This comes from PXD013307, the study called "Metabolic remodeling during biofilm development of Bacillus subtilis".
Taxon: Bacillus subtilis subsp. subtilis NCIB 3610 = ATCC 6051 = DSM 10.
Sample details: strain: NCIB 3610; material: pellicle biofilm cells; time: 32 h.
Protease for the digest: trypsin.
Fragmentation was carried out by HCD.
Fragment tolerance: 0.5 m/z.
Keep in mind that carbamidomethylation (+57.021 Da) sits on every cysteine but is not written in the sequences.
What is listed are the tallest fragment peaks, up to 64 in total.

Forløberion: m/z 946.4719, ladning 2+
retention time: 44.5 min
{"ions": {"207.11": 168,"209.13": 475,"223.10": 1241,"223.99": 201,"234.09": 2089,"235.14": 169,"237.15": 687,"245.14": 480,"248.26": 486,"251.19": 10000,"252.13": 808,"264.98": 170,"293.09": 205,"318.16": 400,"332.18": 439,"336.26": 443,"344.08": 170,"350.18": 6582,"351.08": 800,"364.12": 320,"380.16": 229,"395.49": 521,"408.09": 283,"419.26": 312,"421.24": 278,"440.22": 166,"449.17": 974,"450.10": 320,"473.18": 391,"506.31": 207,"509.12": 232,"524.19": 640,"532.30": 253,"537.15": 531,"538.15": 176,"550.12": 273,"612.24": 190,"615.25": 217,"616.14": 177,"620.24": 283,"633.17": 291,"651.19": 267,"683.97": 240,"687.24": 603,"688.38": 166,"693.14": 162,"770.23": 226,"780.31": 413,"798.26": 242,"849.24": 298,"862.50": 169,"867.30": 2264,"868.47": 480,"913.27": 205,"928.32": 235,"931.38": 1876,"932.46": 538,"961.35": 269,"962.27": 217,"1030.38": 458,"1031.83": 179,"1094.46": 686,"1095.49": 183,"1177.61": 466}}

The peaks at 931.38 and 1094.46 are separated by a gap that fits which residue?
Gap of 163.08 observed, consistent with residue mass 163.06 for tyrosine (Y).

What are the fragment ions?
y2 (248.26), y4 (524.19), y5 (687.24), y7 (931.38), y8 (1094.46), b2 (251.19), b3 (350.18), b4 (449.17), b5 (550.12), b6 (651.19), b7 (798.26), b8 (961.35), y4-H2O (506.31), b2-NH3 (234.09), b3-H2O (332.18), b5-H2O (532.30), b7-H2O (780.31), a2 (223.10), a4 (421.24), a10 (1177.61), b3 iso1 (351.08), b4 iso1 (450.10), y5 iso1 (688.38), y7 iso1 (932.46), y8 iso1 (1095.49)

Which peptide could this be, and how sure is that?
LHVVTTFYPM[Oxidation]YEFTK - secure

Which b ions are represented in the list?
b2, b3, b4, b5, b6, b7 and b8.